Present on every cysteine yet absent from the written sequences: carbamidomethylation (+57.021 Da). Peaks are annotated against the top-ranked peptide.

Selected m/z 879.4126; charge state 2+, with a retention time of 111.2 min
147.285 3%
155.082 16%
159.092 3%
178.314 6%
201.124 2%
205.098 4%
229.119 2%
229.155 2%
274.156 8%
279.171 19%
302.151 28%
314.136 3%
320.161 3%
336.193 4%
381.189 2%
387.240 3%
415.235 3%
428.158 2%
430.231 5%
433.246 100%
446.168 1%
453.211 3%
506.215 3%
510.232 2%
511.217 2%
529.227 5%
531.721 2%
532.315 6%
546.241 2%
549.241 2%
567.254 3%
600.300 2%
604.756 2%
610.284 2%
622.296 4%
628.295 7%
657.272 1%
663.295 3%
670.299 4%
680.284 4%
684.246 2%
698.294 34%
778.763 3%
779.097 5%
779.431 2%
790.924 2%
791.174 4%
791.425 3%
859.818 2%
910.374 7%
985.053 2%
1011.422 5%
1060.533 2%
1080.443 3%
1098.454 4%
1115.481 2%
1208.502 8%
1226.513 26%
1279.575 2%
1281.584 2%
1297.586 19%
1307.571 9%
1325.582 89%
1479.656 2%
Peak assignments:
279.17	y2 +FL
336.19	y3 +G
433.25	y4 +P
532.32	y5 +V
1060.53	y10
453.21	b4
510.23	b5 +G
567.25	b6 +G
698.29	b7 +M
910.37	b9 +PN(+0.98)
1011.42	b10 +T
506.22	b10²⁺
1098.45	b11 +S
1226.51	b12 +Q
1325.58	b13 +V
663.30	b13²⁺
1479.66	b15 +PG
415.24	y4-H2O
549.24	b6-H2O
680.28	b7-H2O
1080.44	b11-H2O
1208.50	b12-H2O
604.76	b12-H2O²⁺
1307.57	b13-H2O
670.30	a7
1297.59	a13
155.08	PG internal
201.12	DL-CO internal
205.10	GF internal
229.12	DL internal
302.15	PGF internal
314.14	PN(+0.98)T internal
529.23	PN(+0.98)TSQ internal
628.30	PN(+0.98)TSQV internal
Assignment: HSDLGGMPN(+0.98)TSQVPGFL (firm)
PTMs: deamidation on N9 | Chemical formula: C76H116N20O26S | Theoretical neutral mass: 1756.8090 Da | Precursor error: +0.9 ppm | Share of listed intensity explained: 84% | Bond coverage: 11 of 16 | From protein: Poliovirus receptor (PVR, P15151) | Position in protein: 180-196

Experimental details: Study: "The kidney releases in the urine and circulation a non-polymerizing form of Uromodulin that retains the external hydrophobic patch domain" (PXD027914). The material is from Homo sapiens. The sample: method: Orbitrap Fusion Lumos, chymotrypsin digest, EThcD. Protease: chymotrypsin. Fragmented using HCD.